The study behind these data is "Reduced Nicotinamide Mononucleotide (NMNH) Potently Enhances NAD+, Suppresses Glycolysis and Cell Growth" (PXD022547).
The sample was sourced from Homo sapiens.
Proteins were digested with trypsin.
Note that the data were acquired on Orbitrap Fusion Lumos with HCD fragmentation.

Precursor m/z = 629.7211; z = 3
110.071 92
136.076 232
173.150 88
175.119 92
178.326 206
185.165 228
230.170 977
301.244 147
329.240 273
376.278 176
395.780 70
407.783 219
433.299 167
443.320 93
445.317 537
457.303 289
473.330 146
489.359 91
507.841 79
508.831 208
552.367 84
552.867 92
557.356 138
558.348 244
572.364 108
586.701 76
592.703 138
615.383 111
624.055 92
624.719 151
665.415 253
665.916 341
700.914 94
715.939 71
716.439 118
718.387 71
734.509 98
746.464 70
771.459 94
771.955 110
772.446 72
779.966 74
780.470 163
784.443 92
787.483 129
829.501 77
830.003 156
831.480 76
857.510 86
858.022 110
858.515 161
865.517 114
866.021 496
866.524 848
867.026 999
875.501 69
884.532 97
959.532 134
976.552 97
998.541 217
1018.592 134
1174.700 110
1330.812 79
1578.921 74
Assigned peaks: 376.278 = y(1) | 433.299 = y(2) | 395.780 = y(3)^2+ | 445.317 = y(4)^2+ | 552.367 = y(6)^2+ | 665.415 = y(8)^2+ | 715.939 = y(9)^2+ | 779.966 = y(10)^2+ | 329.240 = b(1) | 457.303 = b(2) | 558.348 = b(3) | 784.443 = b(5) | 998.541 = b(7) | 771.459 = y(10)-NH3^2+ | 301.244 = a(1) | 624.055 = prec-NH3^3+ | 572.364 = int(DVK[TMT6plex]) | 230.170 = intact tag | 552.867 = y(6)^2+ M+1 | 665.916 = y(8)^2+ M+1 | 716.439 = y(9)^2+ M+1 | 771.955 = y(10)-NH3^2+ M+1
ID: [TMT6plex]-VQTPEVDVK[TMT6plex]GK[TMT6plex] (confidence 99%)
PTMs: a TMT 6/10/11-plex tag on the N-terminus, a TMT 6/10/11-plex tag on K9 and a TMT 6/10/11-plex tag on K11; Chemical formula: C76[13C]12H150N17[15N]3O24; Calculated monoisotopic mass: 1886.1445 Da; Share of listed intensity explained: 40%; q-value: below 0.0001; Organism: Homo sapiens; Neutral mass: 1886.141 Da; Order not fixed by the main ion series: P4-E5, V6-D7